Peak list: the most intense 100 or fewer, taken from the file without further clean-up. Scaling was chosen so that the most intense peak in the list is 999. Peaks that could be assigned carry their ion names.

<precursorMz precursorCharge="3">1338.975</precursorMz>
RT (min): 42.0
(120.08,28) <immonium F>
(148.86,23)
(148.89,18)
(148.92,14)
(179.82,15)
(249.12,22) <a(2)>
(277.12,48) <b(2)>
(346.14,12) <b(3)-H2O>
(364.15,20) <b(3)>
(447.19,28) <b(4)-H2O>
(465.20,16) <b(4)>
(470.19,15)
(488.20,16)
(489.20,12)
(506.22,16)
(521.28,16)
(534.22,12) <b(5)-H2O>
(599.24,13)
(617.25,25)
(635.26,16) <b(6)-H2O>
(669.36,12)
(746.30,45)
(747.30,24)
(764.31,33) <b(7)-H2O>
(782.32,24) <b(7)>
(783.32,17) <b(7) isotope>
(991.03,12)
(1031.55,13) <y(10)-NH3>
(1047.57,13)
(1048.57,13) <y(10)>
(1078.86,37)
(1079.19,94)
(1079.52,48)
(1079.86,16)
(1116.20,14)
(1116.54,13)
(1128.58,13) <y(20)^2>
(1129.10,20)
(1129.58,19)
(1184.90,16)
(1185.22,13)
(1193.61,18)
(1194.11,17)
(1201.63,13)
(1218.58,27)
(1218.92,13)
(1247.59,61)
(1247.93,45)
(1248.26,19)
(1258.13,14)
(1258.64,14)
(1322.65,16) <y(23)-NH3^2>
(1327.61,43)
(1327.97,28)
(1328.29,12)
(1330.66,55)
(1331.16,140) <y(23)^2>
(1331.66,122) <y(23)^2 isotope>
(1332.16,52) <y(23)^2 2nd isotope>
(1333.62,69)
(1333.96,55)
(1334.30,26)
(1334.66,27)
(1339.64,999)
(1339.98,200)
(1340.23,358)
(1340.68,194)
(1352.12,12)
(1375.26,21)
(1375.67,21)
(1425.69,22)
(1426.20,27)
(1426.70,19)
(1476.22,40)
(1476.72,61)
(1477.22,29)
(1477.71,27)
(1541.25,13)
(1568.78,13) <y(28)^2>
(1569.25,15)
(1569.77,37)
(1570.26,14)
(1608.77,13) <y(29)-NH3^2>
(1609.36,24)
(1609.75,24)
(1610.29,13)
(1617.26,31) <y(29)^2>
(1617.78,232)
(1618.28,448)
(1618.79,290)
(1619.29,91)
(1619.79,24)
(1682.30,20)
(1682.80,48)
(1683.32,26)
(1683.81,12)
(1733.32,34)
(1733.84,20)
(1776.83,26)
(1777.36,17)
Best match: FESTSTEPGETTSFEEYLTRMKEGQTAIYALTGPSR, 0.90
Modifications: none; Calculated mass: 4013.8841 Da; Matched intensity: 13%; Cleavages seen: 8 of 35; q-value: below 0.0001; Species: Akkermansia muciniphila; Measured neutral mass: 4013.903 Da

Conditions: The specimen is from Akkermansia muciniphila ATCC BAA-835. The sample: strain: MucT (ATCC BAA-835); material: cells; medium: basal medium; treatment: vehicle control; time: 21 h. Protein cleavage by trypsin. Instrument and fragmentation method: Orbitrap Exploris 480, HCD.